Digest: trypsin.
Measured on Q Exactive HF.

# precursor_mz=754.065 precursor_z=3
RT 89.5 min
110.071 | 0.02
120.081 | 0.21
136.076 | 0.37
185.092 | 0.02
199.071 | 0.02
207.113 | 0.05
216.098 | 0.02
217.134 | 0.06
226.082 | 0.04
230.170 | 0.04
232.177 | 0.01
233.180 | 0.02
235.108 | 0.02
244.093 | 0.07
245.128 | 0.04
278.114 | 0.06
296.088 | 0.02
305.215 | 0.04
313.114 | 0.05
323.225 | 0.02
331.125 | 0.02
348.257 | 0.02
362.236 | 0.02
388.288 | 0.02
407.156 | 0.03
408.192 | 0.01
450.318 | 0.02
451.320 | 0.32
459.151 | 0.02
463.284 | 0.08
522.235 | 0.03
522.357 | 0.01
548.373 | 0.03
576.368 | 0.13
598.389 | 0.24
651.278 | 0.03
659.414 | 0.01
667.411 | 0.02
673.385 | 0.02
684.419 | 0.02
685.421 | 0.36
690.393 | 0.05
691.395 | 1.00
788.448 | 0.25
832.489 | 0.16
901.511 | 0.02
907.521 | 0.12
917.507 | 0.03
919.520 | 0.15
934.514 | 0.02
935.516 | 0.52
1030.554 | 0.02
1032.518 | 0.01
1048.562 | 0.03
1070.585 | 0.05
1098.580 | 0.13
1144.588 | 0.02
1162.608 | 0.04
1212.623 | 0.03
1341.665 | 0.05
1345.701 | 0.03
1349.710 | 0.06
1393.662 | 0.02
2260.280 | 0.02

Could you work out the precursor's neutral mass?
Take the m/z, subtract 1.00728, multiply what remains by 3, and you get 2259.173 Da.

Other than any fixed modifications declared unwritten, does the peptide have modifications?
Yes; a TMTpro tag on the N-terminus and a TMTpro tag on K14.

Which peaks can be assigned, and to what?
y1: 451.320
y2: 598.389
y3: 685.421
y4: 832.489
y5: 919.520
y6: 1048.562
y7: 1162.608
b1: 362.236
b2: 463.284
b3: 576.368
b4: 691.395
b5: 788.448
b6: 935.516
b7: 1098.580
b8: 1212.623
b9: 1341.665
y3-18: 667.411
y5-18: 901.511
y6-18: 1030.554
y7-18: 1144.588
b4-18: 673.385
b6-18: 917.507
a3: 548.373
a6: 907.521
a7: 1070.585
SF-28 internal: 207.113
NE-28 internal: 216.098
PF-28 internal: 217.134
NE-18 internal: 226.082
SF internal: 235.108
NE internal: 244.093
PF internal: 245.128
YN internal: 278.114
NES-18 internal: 313.114
NES internal: 331.125
YNE internal: 407.156
PFY internal: 408.192
PFYN internal: 522.235
PFYNE internal: 651.278
immonium F: 120.081
immonium Y: 136.076
tag ion: 305.215

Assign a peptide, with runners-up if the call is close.
(tmtpro)-GTIDPFYNESFSFK(tmtpro) - near certain, 99%

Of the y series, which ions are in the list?
y1, y2, y3, y4, y5, y6 and y7.

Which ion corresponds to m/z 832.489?
You are looking at y4 at m/z 832.489, which corresponds to the last 4 residues (FSFK), charge 1+.